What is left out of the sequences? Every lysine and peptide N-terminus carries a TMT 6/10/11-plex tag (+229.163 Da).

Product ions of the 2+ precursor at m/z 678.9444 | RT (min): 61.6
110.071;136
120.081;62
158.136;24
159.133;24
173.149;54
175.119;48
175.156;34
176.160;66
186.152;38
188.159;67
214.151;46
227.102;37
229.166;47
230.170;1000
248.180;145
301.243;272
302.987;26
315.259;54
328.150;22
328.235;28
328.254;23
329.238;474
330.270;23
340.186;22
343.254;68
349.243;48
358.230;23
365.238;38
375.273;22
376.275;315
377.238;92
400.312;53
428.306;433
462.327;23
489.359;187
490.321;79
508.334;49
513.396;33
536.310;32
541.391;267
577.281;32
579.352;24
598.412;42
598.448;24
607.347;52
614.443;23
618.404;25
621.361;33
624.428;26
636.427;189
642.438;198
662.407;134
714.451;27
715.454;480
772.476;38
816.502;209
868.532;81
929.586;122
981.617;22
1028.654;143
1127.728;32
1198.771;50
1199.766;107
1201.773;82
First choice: VVITPEIK [0.99]
Molecular formula: C58[13C]8H115N11[15N]2O16
Theoretical neutral mass: 1355.8794 Da
Error: -3.8 ppm
Bonds covered: 7 of 7
From protein: Myomesin-1 (MYOM1, A0A9L0SLX0)
Location: 437-444
Fragment annotation: 227.102: int. PE, 230.170: intact tag, 301.243: a1+, 328.150: int. TPE, 329.238: b1+, 340.186: int. PEI, 358.230: y4++, 376.275: y1+, 400.312: a2+, 428.306: b2+, 489.359: y2+, 513.396: a3+, 541.391: b3+, 614.443: a4+, 618.404: y3+, 624.428: b4-H2O+, 642.438: b4+, 715.454: y4+, 816.502: y5+, 868.532: b6+, 929.586: y6+, 981.617: b7+, 1028.654: y7+

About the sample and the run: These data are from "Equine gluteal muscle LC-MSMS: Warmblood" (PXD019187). The material is from Equus caballus. Experimental condition: strain: Warmblood; material: gluteus medius muscle; mixed groups: myofibrillar myopathy and control horses in one TMT10 set; extract: RIPA buffer protein extract, tryptic peptides. The digesting enzyme was trypsin. Spectra from Q Exactive HF.